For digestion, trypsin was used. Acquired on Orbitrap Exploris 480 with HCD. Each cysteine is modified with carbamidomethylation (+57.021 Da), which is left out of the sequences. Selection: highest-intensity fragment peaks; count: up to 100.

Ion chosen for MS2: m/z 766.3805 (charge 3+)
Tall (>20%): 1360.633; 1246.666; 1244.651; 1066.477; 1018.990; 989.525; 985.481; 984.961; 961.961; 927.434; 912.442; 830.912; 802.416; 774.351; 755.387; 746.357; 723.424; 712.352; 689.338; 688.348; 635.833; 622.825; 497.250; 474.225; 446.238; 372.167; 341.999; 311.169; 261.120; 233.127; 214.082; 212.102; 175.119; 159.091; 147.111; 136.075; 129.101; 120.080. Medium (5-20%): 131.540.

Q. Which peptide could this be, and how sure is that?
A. YPNVYGIDMPSAHELIAHNR
Conf.: 90%

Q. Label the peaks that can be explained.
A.
immonium Y 136.075
y1 175.119
int(PN) 212.102
a2 233.127
b2 261.120
int(PNV) 311.169
y4 497.250
y11²⁺ 622.825
y12²⁺ 688.348
y6 723.424
y15²⁺ 830.912
y16²⁺ 912.442
b17-H2O²⁺ 927.434
y8 989.525
y18²⁺ 1018.990
y11 1244.651

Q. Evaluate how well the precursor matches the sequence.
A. The calculated m/z is 766.3759, so the error is +6.0 ppm.

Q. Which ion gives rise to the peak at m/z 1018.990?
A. Peak m/z 1018.990 -> y18²⁺: the last 18 residues (NVYGIDMPSAHELIAHNR), charge 2+.